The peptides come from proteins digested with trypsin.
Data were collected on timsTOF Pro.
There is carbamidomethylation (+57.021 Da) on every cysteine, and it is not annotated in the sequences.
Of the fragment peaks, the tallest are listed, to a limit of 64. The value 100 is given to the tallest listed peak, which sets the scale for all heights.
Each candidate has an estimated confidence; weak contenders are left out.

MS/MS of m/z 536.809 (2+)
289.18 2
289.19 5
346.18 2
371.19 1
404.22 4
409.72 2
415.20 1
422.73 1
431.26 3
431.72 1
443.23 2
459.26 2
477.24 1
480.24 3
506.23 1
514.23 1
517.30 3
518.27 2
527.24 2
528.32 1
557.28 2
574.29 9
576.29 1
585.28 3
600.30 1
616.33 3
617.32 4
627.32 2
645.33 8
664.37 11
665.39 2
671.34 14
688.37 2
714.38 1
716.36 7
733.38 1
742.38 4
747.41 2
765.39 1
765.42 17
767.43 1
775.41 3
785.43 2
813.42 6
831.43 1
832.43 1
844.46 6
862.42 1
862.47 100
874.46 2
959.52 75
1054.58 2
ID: LPPTFLDAAK
ID confidence: very high
Chemical formula: C51H81N11O14 | Share of listed intensity explained: 78% | Bonds covered: 7 of 9 | Precursor neutral mass: 1071.603 Da | Order not shown by the fragments: A8-K10
Peaks accounted for: y3 (289.19), int(PTF) (346.18), int(LDAA) (371.19), y4 (404.22), y8-H2O++ (422.73), int(PTFL) (459.26), int(TFLD) (477.24), y5 (517.30), int(PTFLD) (574.29), int(PTFLDA) (645.33), y6 (664.37), int(PPTFLD) (671.34), y7-H2O (747.41), y7 (765.42), y8-H2O (844.46), y8 (862.47), y9 (959.52)